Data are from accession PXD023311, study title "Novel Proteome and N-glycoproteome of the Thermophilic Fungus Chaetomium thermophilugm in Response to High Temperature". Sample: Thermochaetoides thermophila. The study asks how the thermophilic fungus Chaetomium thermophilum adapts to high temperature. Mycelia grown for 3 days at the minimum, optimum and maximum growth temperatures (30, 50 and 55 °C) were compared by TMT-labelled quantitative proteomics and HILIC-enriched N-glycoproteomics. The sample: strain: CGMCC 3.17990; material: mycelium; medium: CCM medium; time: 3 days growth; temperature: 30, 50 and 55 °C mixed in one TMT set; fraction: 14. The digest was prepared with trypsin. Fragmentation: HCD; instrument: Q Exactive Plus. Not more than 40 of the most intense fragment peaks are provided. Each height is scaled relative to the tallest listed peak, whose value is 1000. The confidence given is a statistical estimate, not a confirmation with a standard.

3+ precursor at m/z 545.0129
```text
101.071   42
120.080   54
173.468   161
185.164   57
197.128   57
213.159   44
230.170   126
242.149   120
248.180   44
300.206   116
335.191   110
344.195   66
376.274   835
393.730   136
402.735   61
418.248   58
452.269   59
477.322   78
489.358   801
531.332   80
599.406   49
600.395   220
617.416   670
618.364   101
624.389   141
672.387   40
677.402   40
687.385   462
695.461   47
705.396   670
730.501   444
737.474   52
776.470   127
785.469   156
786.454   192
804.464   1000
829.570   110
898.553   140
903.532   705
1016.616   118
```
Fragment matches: 376.27 = y1 +K[TMT6plex]; 489.36 = y2 +L; 617.42 = y3 +Q; 730.50 = y4 +L; 829.57 = y5 +V; 418.25 = b2 +[TMT6plex]-TS; 531.33 = b3 +L; 618.36 = b4 +S; 705.40 = b5 +S; 804.46 = b6 +V; 903.53 = b7 +V; 1016.62 = b8 +L; 599.41 = y3-18; 600.40 = y3-17; 687.39 = b5-18; 786.45 = b6-18; 677.40 = a5; 776.47 = a6; 185.16 = int(VL-28); 213.16 = int(VL); 242.15 = int(LQ); 101.07 = imm(Q); 230.17 = cleaved tag
Peptide call: [TMT6plex]-TSLSSVVLQLK[TMT6plex], confident, 99%
Mods: a TMT 6/10/11-plex tag on the N-terminus and a TMT 6/10/11-plex tag on K11; Formula: C68[13C]8H135N15[15N]2O21; Calculated monoisotopic mass: 1632.0228 Da; Mass error: -3.6 ppm; Backbone bonds with an ion: 9 of 10